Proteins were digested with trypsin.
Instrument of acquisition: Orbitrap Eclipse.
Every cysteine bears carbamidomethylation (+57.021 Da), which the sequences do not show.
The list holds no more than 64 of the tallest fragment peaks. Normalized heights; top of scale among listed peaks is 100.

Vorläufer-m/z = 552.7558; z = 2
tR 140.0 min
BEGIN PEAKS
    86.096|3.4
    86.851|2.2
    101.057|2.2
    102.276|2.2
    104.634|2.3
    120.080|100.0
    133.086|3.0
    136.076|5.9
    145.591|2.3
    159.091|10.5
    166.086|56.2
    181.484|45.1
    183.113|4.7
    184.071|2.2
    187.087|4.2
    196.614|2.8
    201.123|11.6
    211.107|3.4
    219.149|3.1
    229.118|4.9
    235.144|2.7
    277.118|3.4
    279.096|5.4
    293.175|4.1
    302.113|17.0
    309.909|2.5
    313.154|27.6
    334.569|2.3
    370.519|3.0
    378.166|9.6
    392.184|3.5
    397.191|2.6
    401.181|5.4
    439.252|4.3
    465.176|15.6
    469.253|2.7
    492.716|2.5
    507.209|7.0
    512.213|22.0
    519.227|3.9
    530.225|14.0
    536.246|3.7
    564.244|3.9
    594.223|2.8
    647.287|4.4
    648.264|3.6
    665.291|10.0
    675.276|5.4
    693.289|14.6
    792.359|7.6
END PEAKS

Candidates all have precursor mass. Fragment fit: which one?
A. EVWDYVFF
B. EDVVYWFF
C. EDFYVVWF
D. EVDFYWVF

The answer is A.

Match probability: 98%
Annotated peaks: 166.086 y1, 313.154 y2, 229.118 b2, 530.225 b4, 693.289 b5, 792.359 b6, 211.107 b2-H2O, 397.191 b3-H2O, 512.213 b4-H2O, 675.276 b5-H2O, 201.123 a2, 665.291 a5, 279.096 DY internal, 302.113 WD internal, 378.166 DYV internal, 401.181 VWD internal, 465.176 WDY internal, 564.244 VWDY internal, 120.080 imm. F, 136.076 imm. Y, 159.091 imm. W